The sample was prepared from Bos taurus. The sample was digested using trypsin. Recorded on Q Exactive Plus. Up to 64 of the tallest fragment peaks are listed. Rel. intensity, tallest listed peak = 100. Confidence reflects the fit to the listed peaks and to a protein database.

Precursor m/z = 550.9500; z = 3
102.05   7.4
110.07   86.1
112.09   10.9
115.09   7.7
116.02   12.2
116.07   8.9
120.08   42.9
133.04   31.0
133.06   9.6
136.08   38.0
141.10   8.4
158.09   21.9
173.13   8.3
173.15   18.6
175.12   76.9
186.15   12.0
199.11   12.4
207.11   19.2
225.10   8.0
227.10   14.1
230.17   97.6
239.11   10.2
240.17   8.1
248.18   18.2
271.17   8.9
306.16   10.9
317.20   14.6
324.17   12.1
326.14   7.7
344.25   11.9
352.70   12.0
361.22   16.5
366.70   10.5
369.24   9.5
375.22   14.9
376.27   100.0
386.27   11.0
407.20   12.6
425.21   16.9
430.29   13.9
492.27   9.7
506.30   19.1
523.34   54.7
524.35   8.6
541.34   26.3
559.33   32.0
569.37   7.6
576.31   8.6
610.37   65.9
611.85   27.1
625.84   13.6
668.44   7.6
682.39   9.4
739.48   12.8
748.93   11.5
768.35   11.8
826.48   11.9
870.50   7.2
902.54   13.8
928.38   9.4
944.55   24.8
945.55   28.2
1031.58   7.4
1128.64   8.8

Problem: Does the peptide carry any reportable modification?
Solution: Yes. Modification list: carbamidomethylation on C8 and a TMT 6/10/11-plex tag on K12.

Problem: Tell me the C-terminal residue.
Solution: Lysine (K).

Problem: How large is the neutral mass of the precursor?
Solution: 1649.828 Da, from (m/z − 1.00728) × 3.

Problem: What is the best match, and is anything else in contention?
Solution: VSHTVEDC[+57.0215]LSFK[+229.1629], almost certain, 99%

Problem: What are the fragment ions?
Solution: y1 (376.27) | cleaved tag (230.17) | immonium H (110.07) | y3 (610.37) | y2 (523.34) | immonium F (120.08) | immonium C(cam) (133.04) | b4 (425.21) | b4-18 (407.20) | b3 (324.17) | b7 (768.35) | b3-18 (306.16) | b8 (928.38) | internal SHT (326.14) | immonium E (102.05)

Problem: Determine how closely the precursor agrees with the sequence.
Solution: Theory gives m/z 550.9501; the error is then -0.3 ppm.

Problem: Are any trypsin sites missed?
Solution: It has none.

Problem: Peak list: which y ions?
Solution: y1, y2 and y3.

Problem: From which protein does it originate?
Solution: Complement C3 (C3, Q2UVX4), residues 1449 to 1460.